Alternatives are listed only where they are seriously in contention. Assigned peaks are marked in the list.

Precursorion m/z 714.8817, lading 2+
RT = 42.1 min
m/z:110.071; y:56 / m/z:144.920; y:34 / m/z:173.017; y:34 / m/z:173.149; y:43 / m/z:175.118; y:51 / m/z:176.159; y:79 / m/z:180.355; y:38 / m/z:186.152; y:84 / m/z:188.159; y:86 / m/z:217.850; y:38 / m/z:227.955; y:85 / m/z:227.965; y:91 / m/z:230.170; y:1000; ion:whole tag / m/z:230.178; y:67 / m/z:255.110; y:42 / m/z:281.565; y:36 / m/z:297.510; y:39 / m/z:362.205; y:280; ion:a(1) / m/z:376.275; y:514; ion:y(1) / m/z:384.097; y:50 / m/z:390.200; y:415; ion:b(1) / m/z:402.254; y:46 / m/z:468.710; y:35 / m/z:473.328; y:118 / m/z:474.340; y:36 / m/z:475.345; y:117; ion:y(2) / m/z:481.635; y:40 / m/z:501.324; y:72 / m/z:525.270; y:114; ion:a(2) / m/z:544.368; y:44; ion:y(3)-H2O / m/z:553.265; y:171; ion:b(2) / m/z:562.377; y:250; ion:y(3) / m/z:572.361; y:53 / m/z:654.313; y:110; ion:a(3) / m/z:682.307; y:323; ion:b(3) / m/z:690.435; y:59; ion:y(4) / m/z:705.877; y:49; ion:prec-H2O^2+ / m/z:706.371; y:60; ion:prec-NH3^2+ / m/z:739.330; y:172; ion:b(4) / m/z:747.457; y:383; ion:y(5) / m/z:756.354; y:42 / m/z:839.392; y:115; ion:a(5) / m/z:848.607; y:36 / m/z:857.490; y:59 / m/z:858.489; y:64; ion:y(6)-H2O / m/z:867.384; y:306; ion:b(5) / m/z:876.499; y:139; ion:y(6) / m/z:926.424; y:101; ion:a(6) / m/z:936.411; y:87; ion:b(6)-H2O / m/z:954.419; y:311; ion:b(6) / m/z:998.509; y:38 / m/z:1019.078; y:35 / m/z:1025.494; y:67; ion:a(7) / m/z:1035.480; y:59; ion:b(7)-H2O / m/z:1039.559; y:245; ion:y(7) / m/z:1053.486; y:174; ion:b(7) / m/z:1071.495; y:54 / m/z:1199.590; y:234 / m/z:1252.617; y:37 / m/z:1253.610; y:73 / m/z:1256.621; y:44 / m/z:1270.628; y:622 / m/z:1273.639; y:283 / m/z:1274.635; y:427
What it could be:
* (tmt)-C(cam)YEGQSVK(tmt), 0.99
Modifications: a TMT 6/10/11-plex tag on the N-terminus, carbamidomethylation on C1 and a TMT 6/10/11-plex tag on K8
Precursor error: +0.3 ppm
Matched intensity: 63%
Bonds covered: 7 of 7
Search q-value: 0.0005
From protein: Bent, isoform F (bt, D1YSG0)
Location: 8323-8330
Species: Drosophila melanogaster
Peptide ends: one end was not made by the enzyme

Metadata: Taxon: Drosophila melanogaster. The sample: material: embryos; time: 18-24 h after egg laying; extract: anti-HA immunoprecipitation; mixed conditions: BRWD3-HA IP and Oregon-R control IP, 3 replicates each. Protease for the digest: trypsin. Setup: Orbitrap Fusion, HCD.